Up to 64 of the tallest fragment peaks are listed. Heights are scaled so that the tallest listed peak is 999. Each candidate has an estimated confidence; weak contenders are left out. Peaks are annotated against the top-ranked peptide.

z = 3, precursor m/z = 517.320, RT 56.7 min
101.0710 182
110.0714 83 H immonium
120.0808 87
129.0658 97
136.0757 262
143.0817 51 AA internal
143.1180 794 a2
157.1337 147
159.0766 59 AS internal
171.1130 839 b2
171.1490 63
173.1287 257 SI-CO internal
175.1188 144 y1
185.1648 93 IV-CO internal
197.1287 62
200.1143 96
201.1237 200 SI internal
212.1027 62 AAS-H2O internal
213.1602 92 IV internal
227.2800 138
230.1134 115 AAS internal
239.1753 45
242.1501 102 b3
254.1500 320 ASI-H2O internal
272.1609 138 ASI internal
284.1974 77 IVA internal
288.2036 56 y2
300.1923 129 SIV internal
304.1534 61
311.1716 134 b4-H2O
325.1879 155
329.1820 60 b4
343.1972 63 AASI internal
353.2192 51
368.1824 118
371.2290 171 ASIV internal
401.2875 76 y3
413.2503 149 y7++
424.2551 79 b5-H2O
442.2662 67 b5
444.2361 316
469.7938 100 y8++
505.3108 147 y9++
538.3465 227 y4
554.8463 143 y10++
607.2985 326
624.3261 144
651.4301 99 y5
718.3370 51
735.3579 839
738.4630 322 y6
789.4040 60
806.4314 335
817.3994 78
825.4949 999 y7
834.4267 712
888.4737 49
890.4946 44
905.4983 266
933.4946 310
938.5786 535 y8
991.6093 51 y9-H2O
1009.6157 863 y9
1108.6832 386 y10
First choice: VAASIVAISSIHLLR (prob. 99%)
Share of listed intensity explained: 62%
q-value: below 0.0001
Neutral mass: 1548.938 Da

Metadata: The digesting enzyme was trypsin. Fragment ions were generated by HCD.